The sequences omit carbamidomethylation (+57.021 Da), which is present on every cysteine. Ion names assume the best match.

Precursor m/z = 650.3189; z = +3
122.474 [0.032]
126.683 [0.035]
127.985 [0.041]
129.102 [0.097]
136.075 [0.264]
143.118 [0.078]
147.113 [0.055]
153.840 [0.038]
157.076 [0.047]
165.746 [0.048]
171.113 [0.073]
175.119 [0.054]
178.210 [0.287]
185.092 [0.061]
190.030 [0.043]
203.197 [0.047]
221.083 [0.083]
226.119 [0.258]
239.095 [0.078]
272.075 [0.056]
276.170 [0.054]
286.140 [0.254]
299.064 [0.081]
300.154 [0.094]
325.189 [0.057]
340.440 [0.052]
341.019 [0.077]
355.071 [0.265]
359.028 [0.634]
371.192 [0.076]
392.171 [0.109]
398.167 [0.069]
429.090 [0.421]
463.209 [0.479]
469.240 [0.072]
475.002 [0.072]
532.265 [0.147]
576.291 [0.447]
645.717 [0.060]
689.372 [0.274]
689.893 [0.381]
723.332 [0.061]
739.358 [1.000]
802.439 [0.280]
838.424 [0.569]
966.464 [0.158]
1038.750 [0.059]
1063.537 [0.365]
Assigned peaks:
175.12,y(1)
392.17,y(3)
463.21,y(4)
576.29,y(5)
739.36,y(6)
838.42,y(7)
1063.54,y(9)
532.27,y(9)++
171.11,b(2)
286.14,b(3)
143.12,a(2)
226.12,int(PQ)
300.15,int(ADL)
325.19,int(PQV)
371.19,int(ADLA)
136.08,immonium Y
Proposed sequence: VADLAAEDTPQVYLACGR, 0.99
Elemental formula: C83H133N23O29S
Calculated mass: 1947.9360 Da
Explained intensity: 51%
Precursor neutral mass: 1947.935 Da
Residues whose order the peaks leave open: V1-A2, L4-T9, P10-Q11, C16-G17

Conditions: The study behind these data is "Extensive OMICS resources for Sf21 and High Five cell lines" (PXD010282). The study's record names Spodoptera frugiperda and Trichoplusia ni. The sample: strain: High Five; material: cells; extract: tryptic peptides, high pH reversed-phase prefractionated; method: MaxQuant Andromeda peak list, HCD FTMS. Proteins were cut into peptides with trypsin. These are deconvoluted peaks, so an ion of higher charge, the precursor included, can appear at its 1+ m/z.